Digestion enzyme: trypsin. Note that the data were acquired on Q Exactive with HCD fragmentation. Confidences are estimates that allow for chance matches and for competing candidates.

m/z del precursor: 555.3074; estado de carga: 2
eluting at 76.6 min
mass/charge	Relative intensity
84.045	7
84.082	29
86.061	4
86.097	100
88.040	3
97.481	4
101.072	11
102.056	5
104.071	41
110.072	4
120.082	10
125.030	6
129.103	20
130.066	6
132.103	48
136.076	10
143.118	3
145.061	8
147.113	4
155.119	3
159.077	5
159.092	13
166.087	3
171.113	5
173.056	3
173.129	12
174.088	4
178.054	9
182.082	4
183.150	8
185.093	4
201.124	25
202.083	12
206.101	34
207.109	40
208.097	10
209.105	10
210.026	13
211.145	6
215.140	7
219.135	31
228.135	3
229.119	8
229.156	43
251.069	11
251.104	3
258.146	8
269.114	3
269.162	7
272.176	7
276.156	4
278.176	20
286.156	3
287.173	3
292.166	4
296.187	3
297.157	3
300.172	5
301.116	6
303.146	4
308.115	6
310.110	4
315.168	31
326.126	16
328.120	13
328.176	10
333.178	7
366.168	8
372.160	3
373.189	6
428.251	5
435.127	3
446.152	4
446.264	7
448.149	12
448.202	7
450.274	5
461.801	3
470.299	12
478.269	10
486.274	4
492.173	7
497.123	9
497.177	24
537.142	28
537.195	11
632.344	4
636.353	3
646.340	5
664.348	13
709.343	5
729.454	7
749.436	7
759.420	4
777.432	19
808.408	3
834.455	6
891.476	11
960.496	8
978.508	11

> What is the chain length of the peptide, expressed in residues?
Its length is 10 residues.

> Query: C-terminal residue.
Leucine or isoleucine [L/I].

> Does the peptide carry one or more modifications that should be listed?
The answer is no.

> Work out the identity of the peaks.
84.08	imm(K-NH3)
86.10	imm(L/I)
132.10	y1
136.08	imm(Y)
159.09	imm(W)
201.12	y2-H2O
202.08	internal GGS
219.14	y2
228.14	internal IGG
258.15	y3-H2O
276.16	y3
292.17	b2
315.17	y4-H2O
333.18	y4
373.19	internal SVW
428.25	y5-H2O
446.26	y5
450.27	a4
478.27	b4
486.27	internal SVWI
632.34	y6
636.35	a5
646.34	b5-H2O
664.35	b5
749.44	a6
759.42	b6-H2O
777.43	b6
834.46	b7
891.48	b8
960.50	b9-H2O
978.51	b9

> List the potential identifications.
KYSVWIGGSI
Confidence: 99%

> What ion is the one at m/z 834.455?
The ion at m/z 834.455 is b7, corresponding to the first 7 residues (KYSVWIG), charge 1+.

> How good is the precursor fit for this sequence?
theoretical_mz=555.3031; error=+7.7 ppm.

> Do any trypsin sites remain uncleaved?
1 left uncut: after K1.